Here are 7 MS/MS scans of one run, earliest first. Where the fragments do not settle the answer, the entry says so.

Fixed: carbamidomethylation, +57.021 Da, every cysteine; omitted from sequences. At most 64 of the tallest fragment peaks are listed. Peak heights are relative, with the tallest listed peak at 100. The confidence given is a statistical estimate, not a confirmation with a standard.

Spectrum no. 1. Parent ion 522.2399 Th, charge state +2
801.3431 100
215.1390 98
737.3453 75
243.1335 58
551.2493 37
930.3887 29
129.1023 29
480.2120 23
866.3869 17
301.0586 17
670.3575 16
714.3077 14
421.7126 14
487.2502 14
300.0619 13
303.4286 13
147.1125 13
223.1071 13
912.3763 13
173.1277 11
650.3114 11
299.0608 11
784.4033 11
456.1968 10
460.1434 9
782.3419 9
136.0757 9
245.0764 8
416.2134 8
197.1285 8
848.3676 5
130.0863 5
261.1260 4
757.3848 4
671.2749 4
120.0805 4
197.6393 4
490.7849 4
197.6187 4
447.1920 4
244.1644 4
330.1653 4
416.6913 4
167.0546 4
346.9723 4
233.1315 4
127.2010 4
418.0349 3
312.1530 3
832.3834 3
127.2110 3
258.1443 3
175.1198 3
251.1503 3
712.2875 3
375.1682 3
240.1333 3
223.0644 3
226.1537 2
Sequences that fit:
- IESYAGM(ox)EK (probable)
Peaks accounted for:
y1 147.11
y4 480.21
y5 551.25
y6 714.31
y7 801.34
y8 930.39
b2 243.13
b3 330.17
y1-H2O 129.10
y1-NH3 130.09
y2-H2O 258.14
y4-CH4SO 416.21
y5-CH4SO 487.25
y6-CH4SO 650.31
y7-CH4SO 737.35
y8-CH4SO 866.39
y8-H2O 912.38
b3-H2O 312.15
a2 215.14
immonium Y 136.08

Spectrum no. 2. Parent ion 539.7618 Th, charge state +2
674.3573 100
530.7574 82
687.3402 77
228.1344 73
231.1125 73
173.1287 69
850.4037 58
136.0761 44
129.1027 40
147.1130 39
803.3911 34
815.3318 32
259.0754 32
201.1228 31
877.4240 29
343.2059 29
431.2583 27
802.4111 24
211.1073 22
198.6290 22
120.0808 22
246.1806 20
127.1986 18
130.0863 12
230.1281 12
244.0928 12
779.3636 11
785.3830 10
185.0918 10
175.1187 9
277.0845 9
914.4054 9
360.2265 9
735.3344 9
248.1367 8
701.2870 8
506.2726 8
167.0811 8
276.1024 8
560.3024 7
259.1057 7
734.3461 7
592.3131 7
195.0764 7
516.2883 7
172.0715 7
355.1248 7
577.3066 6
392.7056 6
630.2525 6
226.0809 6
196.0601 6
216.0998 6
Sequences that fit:
- QFENEANVK (secure)
Peaks accounted for:
y1 147.11
y2 246.18
y3 360.23
y4 431.26
y5 560.30
y6 674.36
y7 803.39
y1-H2O 129.10
y1-NH3 130.09
y7-H2O 785.38
b2-NH3 259.11
b5-H2O 630.25
b6-H2O 701.29
b7-H2O 815.33
b8-H2O 914.41
a2 248.14
p-H2O 2+ 530.76
immonium F 120.08

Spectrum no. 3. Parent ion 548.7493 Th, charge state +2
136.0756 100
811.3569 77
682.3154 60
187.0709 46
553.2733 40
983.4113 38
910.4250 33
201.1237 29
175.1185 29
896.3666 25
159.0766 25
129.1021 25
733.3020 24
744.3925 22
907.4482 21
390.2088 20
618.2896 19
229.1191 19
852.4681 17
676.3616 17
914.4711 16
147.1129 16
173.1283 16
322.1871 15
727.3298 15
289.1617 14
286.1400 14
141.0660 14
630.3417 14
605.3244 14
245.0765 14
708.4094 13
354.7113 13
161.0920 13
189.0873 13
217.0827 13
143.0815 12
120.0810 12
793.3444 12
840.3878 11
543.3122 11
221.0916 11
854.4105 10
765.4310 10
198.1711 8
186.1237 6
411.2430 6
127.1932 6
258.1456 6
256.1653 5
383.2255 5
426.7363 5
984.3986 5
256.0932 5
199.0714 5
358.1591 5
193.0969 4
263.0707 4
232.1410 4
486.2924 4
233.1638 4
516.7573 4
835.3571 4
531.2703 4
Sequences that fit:
- ISYDAENER (probable)
Peaks accounted for:
y1 175.12
y5 618.29
y6 733.30
y7 896.37
y8 983.41
b2 201.12
b7 793.34
y6-H2O 2+ 358.16
a2 173.13
immonium Y 136.08

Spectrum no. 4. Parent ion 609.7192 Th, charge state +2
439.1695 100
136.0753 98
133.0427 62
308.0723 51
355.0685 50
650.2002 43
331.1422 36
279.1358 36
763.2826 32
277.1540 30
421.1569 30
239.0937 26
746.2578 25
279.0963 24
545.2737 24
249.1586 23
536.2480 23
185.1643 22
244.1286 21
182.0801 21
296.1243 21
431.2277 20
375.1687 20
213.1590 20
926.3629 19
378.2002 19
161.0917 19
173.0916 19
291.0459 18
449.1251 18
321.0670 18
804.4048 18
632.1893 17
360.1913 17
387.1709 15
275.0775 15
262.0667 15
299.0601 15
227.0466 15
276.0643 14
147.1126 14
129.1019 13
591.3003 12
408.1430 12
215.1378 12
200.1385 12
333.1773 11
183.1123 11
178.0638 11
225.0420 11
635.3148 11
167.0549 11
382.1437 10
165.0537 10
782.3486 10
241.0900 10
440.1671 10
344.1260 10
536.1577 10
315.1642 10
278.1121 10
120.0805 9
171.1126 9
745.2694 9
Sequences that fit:
- CCQSNLCNY (secure)
Peaks accounted for:
y1 182.08
y2 296.12
b2 321.07
b3 449.13
b4 536.16
b5 650.20
b6 763.28
y2-H2O 278.11
y2-NH3 279.10
b5-H2O 632.19
b6-H2O 745.27
b6-NH3 746.26
a1 133.04
int. SNL 315.16
immonium Y 136.08

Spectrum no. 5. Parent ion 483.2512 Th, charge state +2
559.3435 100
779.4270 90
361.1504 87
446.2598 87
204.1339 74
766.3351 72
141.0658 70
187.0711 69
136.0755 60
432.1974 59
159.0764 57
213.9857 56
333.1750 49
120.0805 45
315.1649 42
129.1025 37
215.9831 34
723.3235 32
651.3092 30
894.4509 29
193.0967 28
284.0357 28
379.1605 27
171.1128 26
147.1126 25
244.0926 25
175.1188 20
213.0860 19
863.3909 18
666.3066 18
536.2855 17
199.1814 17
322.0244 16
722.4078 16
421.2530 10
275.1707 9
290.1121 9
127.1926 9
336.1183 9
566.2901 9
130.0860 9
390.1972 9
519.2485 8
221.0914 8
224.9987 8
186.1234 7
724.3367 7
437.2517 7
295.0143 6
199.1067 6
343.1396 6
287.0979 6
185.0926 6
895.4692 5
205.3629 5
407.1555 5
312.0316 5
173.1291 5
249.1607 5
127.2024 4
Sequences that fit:
- QDYLEIGK (uncertain)
- QDYLIEGK (outside chance)
The peaks leave doubt about the order of one residue pair.
Peaks accounted for, assuming the first:
y1 147.11
y2 204.13
y4 446.26
y5 559.34
y6 722.41
b2 244.09
b3 407.16
y1-H2O 129.10
y1-NH3 130.09
y2-H2O 186.12
a3 379.16
immonium Y 136.08
Likely also present: TPDDDVFR, charge 2, m/z 482.72; its peaks: y1 175.12, b2 199.11, y3 421.25, y4 536.29, y5 651.31, y6 766.34, y7 863.39

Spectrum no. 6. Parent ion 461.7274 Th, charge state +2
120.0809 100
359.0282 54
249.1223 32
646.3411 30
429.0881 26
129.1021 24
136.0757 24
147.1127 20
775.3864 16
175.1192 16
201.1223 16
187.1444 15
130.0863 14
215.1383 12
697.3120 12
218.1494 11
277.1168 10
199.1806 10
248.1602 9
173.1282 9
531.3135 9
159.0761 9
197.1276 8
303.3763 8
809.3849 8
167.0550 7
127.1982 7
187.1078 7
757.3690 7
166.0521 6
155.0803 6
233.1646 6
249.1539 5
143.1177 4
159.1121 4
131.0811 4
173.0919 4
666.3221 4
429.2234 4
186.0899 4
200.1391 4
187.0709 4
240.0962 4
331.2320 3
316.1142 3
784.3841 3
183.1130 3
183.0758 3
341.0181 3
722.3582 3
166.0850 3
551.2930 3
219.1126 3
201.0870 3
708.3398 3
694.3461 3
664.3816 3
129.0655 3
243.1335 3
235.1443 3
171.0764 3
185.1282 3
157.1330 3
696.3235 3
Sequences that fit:
- FEDAELAK (probable)
Peaks accounted for:
y1 147.11
y2 218.15
y3 331.23
y5 531.31
y6 646.34
y7 775.39
b2 277.12
y1-H2O 129.10
y1-NH3 130.09
y2-H2O 200.14
y2-NH3 201.12
y7-H2O 757.37
a2 249.12
int. LA-CO 157.13
int. DA-CO 159.08
int. AE-CO 173.09
int. AE-H2O 183.08
int. LA 185.13
int. DA 187.07
int. AE 201.09
int. EL-CO 215.14
int. EL 243.13
int. EDA 316.11
immonium F 120.08

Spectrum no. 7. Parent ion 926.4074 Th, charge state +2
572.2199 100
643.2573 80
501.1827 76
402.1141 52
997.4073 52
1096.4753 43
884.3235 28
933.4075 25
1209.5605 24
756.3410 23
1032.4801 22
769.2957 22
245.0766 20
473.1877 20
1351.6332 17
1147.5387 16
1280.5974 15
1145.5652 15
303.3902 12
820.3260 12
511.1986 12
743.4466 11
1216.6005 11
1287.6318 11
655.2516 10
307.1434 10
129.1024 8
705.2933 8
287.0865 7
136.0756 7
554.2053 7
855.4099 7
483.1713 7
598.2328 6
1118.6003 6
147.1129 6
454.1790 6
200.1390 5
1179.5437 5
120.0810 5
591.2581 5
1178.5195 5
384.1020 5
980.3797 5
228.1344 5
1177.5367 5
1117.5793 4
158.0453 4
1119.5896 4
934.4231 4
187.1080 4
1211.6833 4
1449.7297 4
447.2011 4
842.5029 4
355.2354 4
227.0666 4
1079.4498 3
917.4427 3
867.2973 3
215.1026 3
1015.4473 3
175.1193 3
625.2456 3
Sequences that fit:
- (ac)-DDDVVAVIVDNGSGM(ox)CK (favoured)
Peaks accounted for:
y1 147.11
y2 307.14
y3 454.18
y4 511.20
y5 598.23
y6 655.25
y7 769.30
y8 884.32
y10 1096.48
b1 158.05
b7 756.34
y1-H2O 129.10
y4-CH4SO 447.20
y6-CH4SO 591.26
y7-CH4SO 705.29
y8-CH4SO 820.33
y8-NH3 867.30
y10-CH4SO 1032.48
y10-NH3 1079.45
y11-H2O 1177.54
y11-NH3 1178.52
b11-H2O 1179.54
a2 245.08

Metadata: Protease: trypsin. These are HCD spectra.